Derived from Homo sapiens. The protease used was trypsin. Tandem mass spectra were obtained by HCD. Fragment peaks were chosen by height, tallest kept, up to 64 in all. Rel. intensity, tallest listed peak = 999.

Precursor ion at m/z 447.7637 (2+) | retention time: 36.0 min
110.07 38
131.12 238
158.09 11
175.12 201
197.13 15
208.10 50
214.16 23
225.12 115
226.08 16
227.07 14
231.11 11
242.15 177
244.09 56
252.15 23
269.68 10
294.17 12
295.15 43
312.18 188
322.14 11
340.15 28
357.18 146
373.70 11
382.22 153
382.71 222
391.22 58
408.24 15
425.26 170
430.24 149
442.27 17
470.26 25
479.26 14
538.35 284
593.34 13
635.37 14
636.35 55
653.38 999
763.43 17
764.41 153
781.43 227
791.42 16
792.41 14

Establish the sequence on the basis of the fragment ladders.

The neutral mass calculated from the precursor m/z 447.7637 and charge 2+ is 893.513 Da.

y ladder (C-terminus first), start = water + proton (19.018):
y1 175.12: +156.10 = R
y2 312.18: +137.06 = H
y3 425.26: +113.08 = L/I
y4 538.35: +113.09 = L/I
y5 653.38: +115.03 = D
y6 781.43: +128.05 = Q
The last y ion falls 113.09 short of MH+, which corresponds to L/I

We read the b series from the N-terminus, starting from a proton (1.007):
b2 242.15: +241.14 = a gap that may be L/I + Q (this step gives no order)
b3 357.18: +115.03 = D
b4 470.26: +113.08 = L/I
From the final b ion to the whole peptide (MH+ minus water): 406.25 = an open gap

This spectrum was matched to LQDLIHR, which has a computed mass of 893.508 Da. The mass differences alone cannot distinguish L from I.

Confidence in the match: 0.98
Matched peaks: 175.12: y1 +R, 312.18: y2 +H, 425.26: y3 +I, 538.35: y4 +L, 269.68: y4^2, 653.38: y5 +D, 781.43: y6 +Q, 391.22: y6^2, 242.15: b2 +LQ, 357.18: b3 +D, 470.26: b4 +L, 158.09: y1-NH3, 295.15: y2-NH3, 408.24: y3-NH3, 635.37: y5-H2O, 636.35: y5-NH3, 763.43: y6-H2O, 764.41: y6-NH3, 382.22: y6-H2O^2, 382.71: y6-NH3^2, 225.12: b2-NH3, 340.15: b3-NH3, 214.16: a2, 442.27: a4, 244.09: int QD, 479.26: int DLIH, 110.07: imm. H